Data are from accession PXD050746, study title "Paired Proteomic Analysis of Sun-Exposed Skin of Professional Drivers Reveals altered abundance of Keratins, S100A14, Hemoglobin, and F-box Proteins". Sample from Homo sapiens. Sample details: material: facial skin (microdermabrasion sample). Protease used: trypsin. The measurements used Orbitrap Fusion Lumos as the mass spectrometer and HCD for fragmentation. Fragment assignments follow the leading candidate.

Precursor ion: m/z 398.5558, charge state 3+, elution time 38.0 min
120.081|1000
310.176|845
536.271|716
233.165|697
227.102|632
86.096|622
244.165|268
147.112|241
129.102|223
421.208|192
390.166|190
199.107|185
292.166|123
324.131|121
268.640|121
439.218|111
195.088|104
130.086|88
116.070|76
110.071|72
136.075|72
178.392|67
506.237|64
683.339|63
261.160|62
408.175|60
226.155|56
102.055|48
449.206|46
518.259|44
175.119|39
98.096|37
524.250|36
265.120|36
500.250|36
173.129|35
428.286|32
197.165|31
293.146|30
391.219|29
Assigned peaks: Imm-L/I at 86.10; Imm-E at 102.06; Imm-H at 110.07; y1-H2O at 129.10; y1-NH3 at 130.09; y1 at 147.11; b2 at 195.09; y2-H2O at 226.16; y2 at 244.17; b3 at 324.13; y4 at 428.29; b5-H2O at 506.24; b5 at 524.25
Call: GHEVTLEALPK
Certainty: 99%
Modified residues: none; Cleavages seen: 6 of 10; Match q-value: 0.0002